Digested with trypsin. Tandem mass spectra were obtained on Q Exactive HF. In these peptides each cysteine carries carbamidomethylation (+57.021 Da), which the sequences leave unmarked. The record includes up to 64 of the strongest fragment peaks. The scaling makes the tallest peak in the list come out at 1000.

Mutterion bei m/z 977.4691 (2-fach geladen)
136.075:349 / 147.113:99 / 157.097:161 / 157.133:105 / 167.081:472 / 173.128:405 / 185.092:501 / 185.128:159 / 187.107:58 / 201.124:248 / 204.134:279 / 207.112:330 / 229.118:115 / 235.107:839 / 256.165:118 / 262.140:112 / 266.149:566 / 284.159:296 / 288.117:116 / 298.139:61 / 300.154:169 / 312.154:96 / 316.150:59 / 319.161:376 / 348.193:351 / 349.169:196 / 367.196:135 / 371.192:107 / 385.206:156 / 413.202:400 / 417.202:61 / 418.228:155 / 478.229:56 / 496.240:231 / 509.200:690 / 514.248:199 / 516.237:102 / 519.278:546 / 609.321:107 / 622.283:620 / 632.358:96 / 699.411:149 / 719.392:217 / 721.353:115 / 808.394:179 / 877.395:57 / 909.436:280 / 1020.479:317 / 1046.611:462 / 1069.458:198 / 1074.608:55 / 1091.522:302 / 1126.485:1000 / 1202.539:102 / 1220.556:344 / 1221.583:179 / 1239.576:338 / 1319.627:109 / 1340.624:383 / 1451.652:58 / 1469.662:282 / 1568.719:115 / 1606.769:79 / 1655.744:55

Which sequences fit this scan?
YALADTVT[+27.9949]AGEDSITVDGK (confidence 90%)

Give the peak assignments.
136.075 immonium Y, 147.113 y_1, 187.107 y_2-NH3, 204.134 y_2, 207.112 a_2, 235.107 b_2, 256.165 int(ALA), 288.117 int(ADT), 298.139 int(DTV-H2O), 300.154 int(LAD), 316.150 int(DTV), 319.161 y_3, 348.193 b_3, 371.192 int(ALAD), 417.202 int(DSIT), 418.228 y_4, 516.237 b_5-H2O, 519.278 y_5, 632.358 y_6, 719.392 y_7, 1020.479 y_10, 1091.522 y_11, 1202.539 y_12-H2O, 1220.556 y_12, 1319.627 y_13
Probably mixed in: SLPSVETLGCTSVICSDK, charge 2, m/z 976.97; its peaks: 201.124 b_2, 262.140 y_2, 349.169 y_3, 385.206 b_4, 509.200 y_4, 622.283 y_5, 721.353 y_6, 808.394 y_7, 909.436 y_8, 1069.458 y_9, 1126.485 y_10, 1239.576 y_11, 1340.624 y_12, 1469.662 y_13, 1568.719 y_14, 1655.744 y_15